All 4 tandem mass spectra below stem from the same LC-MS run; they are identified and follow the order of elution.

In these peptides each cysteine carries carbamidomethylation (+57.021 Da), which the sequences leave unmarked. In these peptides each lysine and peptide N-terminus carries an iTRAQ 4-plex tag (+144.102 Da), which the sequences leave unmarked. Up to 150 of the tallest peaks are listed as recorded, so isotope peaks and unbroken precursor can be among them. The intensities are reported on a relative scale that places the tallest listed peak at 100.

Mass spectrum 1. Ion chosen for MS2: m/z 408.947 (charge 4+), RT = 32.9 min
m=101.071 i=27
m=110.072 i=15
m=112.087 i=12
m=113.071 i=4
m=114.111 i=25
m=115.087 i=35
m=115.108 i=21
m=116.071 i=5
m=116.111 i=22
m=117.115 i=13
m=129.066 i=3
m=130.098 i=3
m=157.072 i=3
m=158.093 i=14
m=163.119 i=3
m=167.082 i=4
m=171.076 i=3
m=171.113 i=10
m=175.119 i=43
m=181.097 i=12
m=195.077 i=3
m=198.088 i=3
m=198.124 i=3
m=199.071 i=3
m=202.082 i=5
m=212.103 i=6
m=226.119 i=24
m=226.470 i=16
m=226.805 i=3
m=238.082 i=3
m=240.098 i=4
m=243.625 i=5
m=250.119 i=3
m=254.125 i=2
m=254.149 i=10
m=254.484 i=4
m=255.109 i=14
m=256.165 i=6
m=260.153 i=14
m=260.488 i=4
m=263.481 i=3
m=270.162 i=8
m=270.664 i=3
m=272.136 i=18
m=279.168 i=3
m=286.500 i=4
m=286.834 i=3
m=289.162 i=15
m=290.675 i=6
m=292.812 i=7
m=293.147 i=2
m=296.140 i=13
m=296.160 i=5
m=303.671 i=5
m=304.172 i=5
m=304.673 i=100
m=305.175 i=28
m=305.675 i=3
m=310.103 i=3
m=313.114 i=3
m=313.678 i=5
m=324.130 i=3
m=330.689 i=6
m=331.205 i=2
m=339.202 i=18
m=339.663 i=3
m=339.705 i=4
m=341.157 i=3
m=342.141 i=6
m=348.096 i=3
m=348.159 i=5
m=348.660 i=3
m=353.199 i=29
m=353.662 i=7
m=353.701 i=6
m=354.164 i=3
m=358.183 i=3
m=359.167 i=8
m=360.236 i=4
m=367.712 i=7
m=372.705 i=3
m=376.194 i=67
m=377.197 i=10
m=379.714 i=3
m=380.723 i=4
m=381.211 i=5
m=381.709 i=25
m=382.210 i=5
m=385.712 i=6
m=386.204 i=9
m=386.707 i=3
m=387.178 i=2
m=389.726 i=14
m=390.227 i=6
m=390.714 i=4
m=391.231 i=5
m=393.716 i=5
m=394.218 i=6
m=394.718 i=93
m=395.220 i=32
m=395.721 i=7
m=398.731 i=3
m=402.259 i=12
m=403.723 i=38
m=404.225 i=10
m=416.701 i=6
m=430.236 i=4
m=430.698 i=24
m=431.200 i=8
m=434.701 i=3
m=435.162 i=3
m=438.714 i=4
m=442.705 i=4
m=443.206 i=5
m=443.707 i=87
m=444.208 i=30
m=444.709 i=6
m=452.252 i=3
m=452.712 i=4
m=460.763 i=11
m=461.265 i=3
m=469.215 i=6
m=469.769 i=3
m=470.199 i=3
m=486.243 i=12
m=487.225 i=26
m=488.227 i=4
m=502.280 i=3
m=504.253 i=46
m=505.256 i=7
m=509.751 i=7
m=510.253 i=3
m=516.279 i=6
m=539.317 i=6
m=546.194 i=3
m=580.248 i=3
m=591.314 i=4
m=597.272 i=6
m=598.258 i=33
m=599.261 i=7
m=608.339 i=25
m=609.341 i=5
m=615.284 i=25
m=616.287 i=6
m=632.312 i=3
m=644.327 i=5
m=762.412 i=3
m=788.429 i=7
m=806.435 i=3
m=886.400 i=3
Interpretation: TRHS(ph)PTPQQSNR (firm, 99%)
Modified residues: phosphorylation on S4; Formula: C60[13C]3H106N24[15N]O24P; Theoretical neutral mass: 1631.7651 Da; Bond coverage: 9 of 11; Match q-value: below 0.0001
Peak identities: 101.071 -> Q immonium, 110.072 -> H immonium, 112.087 -> R-17 immonium, 114.111 -> tag reporter, 115.108 -> tag reporter, 116.111 -> tag reporter, 117.115 -> tag reporter, 158.093 -> y1-17, 175.119 -> y1, 198.124 -> int(PQ-28), 202.082 -> int(SN), 226.119 -> int(PQ), 243.625 -> y4-18^2, 270.162 -> b3^2, 270.664 -> b3^2 isotope, 272.136 -> y2-17, 289.162 -> y2, 296.160 -> int(PTP), 304.673 -> b4-98^2, 305.175 -> b4-98^2 isotope, 305.675 -> b4-98^2 2nd isotope, 353.199 -> b5-98^2, 353.662 -> b4^2, 353.701 -> b5-98^2 isotope, 354.164 -> b4^2 isotope, 358.183 -> y3-18, 359.167 -> y3-17, 376.194 -> y3, 377.197 -> y3 isotope, 402.259 -> b2, 403.723 -> b6-98^2, 404.225 -> b6-98^2 isotope, 443.707 -> b6-18^2, 444.208 -> b6-18^2 isotope, 444.709 -> b6-18^2 2nd isotope, 452.252 -> b7-98^2, 452.712 -> b6^2, 486.243 -> y4-18, 487.225 -> y4-17, 488.227 -> y4-17 isotope, 504.253 -> y4, 505.256 -> y4 isotope, 516.279 -> b8-98^2, 539.317 -> b3, 608.339 -> b4-98, 609.341 -> b4-98 isotope, 615.284 -> y5-17, 616.287 -> y5-17 isotope, 632.312 -> y5, 806.435 -> b6-98, 886.400 -> b6-18

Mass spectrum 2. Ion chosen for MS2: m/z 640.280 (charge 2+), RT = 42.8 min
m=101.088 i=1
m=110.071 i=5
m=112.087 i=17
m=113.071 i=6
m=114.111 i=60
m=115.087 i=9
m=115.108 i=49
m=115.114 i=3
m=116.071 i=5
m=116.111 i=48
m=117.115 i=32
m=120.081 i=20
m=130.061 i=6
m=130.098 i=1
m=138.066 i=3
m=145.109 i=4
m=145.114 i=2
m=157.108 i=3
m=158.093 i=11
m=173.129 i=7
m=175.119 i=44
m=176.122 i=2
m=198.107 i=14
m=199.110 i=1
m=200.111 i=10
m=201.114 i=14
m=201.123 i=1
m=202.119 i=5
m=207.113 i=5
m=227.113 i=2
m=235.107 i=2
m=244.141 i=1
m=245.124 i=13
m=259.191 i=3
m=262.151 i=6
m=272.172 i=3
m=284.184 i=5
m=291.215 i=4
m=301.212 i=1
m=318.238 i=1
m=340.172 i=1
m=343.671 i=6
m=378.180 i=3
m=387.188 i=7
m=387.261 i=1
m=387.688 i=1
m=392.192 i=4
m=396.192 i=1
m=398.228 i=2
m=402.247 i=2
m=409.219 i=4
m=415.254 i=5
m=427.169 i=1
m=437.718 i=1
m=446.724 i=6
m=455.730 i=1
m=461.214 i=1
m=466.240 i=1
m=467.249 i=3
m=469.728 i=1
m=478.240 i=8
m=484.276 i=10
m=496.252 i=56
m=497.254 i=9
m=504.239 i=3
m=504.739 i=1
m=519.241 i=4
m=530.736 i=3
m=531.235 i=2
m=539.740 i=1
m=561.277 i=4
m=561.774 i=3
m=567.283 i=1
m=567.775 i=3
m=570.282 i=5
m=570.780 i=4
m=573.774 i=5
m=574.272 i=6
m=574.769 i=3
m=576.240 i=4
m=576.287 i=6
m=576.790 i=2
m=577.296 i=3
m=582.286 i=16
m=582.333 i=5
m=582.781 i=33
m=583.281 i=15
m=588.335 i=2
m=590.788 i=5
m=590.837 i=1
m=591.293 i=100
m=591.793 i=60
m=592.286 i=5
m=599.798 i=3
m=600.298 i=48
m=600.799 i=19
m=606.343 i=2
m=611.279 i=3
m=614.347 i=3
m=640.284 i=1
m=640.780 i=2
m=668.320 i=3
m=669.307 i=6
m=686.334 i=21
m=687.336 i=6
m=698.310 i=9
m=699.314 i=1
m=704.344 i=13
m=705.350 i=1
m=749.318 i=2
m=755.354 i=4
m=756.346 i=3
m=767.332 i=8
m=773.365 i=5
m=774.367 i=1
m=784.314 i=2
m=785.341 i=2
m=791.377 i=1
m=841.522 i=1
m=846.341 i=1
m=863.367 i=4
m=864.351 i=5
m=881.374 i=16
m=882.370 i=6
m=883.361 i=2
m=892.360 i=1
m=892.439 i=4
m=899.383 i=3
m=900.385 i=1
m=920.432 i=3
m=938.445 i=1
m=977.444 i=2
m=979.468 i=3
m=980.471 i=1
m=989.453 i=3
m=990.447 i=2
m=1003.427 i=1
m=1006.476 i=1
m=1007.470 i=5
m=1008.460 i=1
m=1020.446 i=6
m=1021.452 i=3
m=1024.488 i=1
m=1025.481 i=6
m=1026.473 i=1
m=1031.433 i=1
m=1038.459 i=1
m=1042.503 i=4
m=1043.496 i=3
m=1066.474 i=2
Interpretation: RNS(ph)SDSFSR (firm, 98%)
Modified residues: phosphorylation on S3; Formula: C45[13C]3H79N17[15N]O21P; Theoretical neutral mass: 1278.5476 Da; Bond coverage: 8 of 8; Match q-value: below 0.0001
Peak identities: 112.087 -> R-17 immonium, 114.111 -> tag reporter, 115.108 -> tag reporter, 115.114 -> tag reporter, 116.111 -> tag reporter, 117.115 -> tag reporter, 120.081 -> F immonium, 145.109 -> cleaved tag, 157.108 -> y1-18, 158.093 -> y1-17, 175.119 -> y1, 176.122 -> y1 isotope, 207.113 -> int(SF-28), 235.107 -> int(SF), 244.141 -> y2-18, 245.124 -> y2-17, 262.151 -> y2, 301.212 -> b1, 343.671 -> b5-98^2, 387.188 -> b6-98^2, 387.261 -> a2, 387.688 -> b6-98^2 isotope, 392.192 -> y3-17, 398.228 -> b2-17, 409.219 -> y3, 415.254 -> b2, 427.169 -> b6-18^2, 478.240 -> y4-18, 484.276 -> b3-98, 496.252 -> y4, 497.254 -> y4 isotope, 504.239 -> b8-98^2, 504.739 -> b8-98^2 isotope, 591.293 -> precursor-98^2, 591.793 -> precursor-98^2 isotope, 611.279 -> y5, 640.284 -> precursor^2, 686.334 -> b5-98, 687.336 -> b5-98 isotope, 698.310 -> y6, 699.314 -> y6 isotope, 767.332 -> y7-98, 773.365 -> b6-98, 774.367 -> b6-98 isotope, 784.314 -> b5, 881.374 -> y8-98, 882.370 -> y8-98 isotope, 920.432 -> b7-98, 1007.470 -> b8-98

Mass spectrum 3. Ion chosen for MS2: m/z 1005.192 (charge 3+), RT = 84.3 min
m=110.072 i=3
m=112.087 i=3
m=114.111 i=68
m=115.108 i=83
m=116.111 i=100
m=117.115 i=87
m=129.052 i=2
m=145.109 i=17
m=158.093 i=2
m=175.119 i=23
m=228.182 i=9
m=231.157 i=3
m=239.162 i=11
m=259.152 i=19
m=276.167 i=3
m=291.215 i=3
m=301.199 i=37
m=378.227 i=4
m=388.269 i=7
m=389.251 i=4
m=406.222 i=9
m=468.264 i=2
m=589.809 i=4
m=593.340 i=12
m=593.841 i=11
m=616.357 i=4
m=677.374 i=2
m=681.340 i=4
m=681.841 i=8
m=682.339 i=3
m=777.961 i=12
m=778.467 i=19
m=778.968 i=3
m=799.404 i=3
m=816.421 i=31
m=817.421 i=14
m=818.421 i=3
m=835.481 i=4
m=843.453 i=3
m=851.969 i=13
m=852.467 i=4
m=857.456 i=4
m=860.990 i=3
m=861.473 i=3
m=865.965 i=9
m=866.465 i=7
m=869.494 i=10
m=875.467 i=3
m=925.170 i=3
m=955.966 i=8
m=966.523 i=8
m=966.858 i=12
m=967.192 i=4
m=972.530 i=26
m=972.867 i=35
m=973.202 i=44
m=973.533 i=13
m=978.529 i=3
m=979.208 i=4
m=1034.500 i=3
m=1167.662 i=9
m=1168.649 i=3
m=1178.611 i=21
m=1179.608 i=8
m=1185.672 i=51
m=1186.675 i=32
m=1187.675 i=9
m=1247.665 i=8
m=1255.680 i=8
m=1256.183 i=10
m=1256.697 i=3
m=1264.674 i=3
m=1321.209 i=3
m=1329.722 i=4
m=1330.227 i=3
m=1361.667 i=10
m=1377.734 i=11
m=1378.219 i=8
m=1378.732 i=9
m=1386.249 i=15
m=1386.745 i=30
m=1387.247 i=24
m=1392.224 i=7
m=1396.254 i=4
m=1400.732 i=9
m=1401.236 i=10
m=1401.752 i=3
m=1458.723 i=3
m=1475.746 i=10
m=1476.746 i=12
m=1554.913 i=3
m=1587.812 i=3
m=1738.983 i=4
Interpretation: NFPLYRQDS(ph)NPKPKPSNEITR (firm, 99%)
Modified residues: phosphorylation on S9; Formula: C122[13C]9H210N36[15N]3O40P; Theoretical neutral mass: 3012.5548 Da; Bond coverage: 11 of 20; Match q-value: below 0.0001
Peak identities: 112.087 -> R-17 immonium, 114.111 -> tag reporter, 115.108 -> tag reporter, 116.111 -> tag reporter, 117.115 -> tag reporter, 145.109 -> cleaved tag, 158.093 -> y1-17, 175.119 -> y1, 231.157 -> a1, 259.152 -> b1, 276.167 -> y2, 378.227 -> a2, 389.251 -> y3, 406.222 -> b2, 468.264 -> b6^2, 589.809 -> b8^2, 593.340 -> y9^2, 593.841 -> y9^2 isotope, 616.357 -> b4, 681.340 -> b10-98^2, 777.961 -> y11^2, 778.467 -> y11^2 isotope, 778.968 -> y11^2 2nd isotope, 799.404 -> y7-17, 816.421 -> y7, 817.421 -> y7 isotope, 818.421 -> y7 2nd isotope, 865.965 -> b12-98^2, 866.465 -> b12-98^2 isotope, 869.494 -> y13-98^2, 972.530 -> precursor-98^3, 972.867 -> precursor-98^3 isotope, 973.202 -> precursor-98^3 2nd isotope, 973.533 -> precursor-98^3 3rd isotope, 1167.662 -> y9-18, 1168.649 -> y9-17, 1178.611 -> b8, 1179.608 -> b8 isotope, 1185.672 -> y9, 1186.675 -> y9 isotope, 1187.675 -> y9 2nd isotope, 1255.680 -> y19-98^2, 1256.183 -> y19-98^2 isotope, 1361.667 -> b10-98, 1378.219 -> y20^2, 1378.732 -> y20^2 isotope, 1458.723 -> b11-98, 1554.913 -> y11

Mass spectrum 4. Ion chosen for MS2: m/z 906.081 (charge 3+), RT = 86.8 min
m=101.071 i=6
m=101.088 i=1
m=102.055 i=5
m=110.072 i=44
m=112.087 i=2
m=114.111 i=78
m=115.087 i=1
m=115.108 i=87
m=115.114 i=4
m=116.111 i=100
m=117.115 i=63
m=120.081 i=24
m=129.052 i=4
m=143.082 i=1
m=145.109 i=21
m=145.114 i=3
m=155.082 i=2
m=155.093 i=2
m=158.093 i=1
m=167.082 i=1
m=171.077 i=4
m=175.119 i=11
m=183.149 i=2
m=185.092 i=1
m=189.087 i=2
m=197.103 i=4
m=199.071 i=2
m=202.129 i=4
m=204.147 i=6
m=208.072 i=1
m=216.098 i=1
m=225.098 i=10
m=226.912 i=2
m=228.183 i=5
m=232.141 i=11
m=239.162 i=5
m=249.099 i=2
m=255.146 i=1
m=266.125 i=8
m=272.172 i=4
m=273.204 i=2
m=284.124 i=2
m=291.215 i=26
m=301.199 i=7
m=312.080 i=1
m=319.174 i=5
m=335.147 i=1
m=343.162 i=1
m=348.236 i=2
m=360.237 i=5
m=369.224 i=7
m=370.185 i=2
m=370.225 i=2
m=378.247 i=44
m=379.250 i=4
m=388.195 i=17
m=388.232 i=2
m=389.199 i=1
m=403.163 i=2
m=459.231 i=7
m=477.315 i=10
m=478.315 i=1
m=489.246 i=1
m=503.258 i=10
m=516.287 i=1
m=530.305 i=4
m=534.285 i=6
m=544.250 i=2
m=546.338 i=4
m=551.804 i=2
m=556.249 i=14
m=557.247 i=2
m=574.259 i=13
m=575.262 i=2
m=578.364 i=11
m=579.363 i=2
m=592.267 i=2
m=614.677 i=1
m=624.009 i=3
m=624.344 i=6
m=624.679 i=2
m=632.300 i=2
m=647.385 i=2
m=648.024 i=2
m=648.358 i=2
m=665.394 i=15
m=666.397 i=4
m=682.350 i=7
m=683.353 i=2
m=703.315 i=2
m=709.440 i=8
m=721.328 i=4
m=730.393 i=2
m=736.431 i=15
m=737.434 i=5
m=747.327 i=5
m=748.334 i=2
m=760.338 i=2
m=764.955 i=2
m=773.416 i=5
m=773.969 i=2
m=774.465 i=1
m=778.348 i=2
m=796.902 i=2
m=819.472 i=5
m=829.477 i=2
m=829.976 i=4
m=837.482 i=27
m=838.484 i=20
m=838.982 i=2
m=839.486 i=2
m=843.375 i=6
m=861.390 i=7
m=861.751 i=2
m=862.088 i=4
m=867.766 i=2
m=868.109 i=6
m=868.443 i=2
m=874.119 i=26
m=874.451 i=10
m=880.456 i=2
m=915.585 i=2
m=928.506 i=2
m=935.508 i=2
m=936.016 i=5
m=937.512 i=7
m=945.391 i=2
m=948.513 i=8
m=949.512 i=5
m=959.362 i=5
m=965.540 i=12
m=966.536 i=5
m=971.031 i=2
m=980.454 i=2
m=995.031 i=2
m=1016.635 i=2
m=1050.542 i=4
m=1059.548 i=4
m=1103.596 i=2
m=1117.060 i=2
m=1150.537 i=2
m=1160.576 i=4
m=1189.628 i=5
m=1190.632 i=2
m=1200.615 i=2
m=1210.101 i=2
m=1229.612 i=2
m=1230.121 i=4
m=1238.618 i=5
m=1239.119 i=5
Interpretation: SSS(ph)ADFGTFSTSQSHQTASTVSK (good, 95%)
Modified residues: phosphorylation on S3; Formula: C105[13C]6H175N30[15N]2O45P; Theoretical neutral mass: 2715.2269 Da; Bond coverage: 13 of 22
Peak identities: 101.071 -> Q immonium, 110.072 -> H immonium, 114.111 -> tag reporter, 115.108 -> tag reporter, 115.114 -> tag reporter, 116.111 -> tag reporter, 117.115 -> tag reporter, 120.081 -> F immonium, 145.109 -> cleaved tag, 171.077 -> int(ST-18), 189.087 -> int(ST), 197.103 -> int(SH-28), 204.147 -> a1, 216.098 -> int(SQ), 225.098 -> int(SH), 232.141 -> b1, 239.162 -> y3^2, 266.125 -> int(HQ), 273.204 -> y1-18, 291.215 -> y1, 319.174 -> b2, 360.237 -> y2-18, 378.247 -> y2, 379.250 -> y2 isotope, 388.195 -> b3-98, 389.199 -> b3-98 isotope, 459.231 -> b4-98, 477.315 -> y3, 478.315 -> y3 isotope, 551.804 -> y9^2, 574.259 -> b5-98, 575.262 -> b5-98 isotope, 578.364 -> y4, 579.363 -> y4 isotope, 647.385 -> y5-18, 665.394 -> y5, 666.397 -> y5 isotope, 721.328 -> b6-98, 736.431 -> y6, 737.434 -> y6 isotope, 778.348 -> b7-98, 796.902 -> y14^2, 819.472 -> y7-18, 837.482 -> y7, 838.484 -> y7 isotope, 839.486 -> y7 2nd isotope, 948.513 -> y8-17, 949.512 -> y8-17 isotope, 959.362 -> b8-18, 965.540 -> y8, 966.536 -> y8 isotope, 1150.537 -> y21-98^2, 1189.628 -> y10, 1190.632 -> y10 isotope

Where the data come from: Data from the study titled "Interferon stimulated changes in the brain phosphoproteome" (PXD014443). Sample source (organism): Mus musculus. Experimental condition: material: primary astrocytes; extract: singly phosphorylated peptides; fraction: 2. Peptides were generated by digestion with trypsin. Mass spectrometer used: Q Exactive.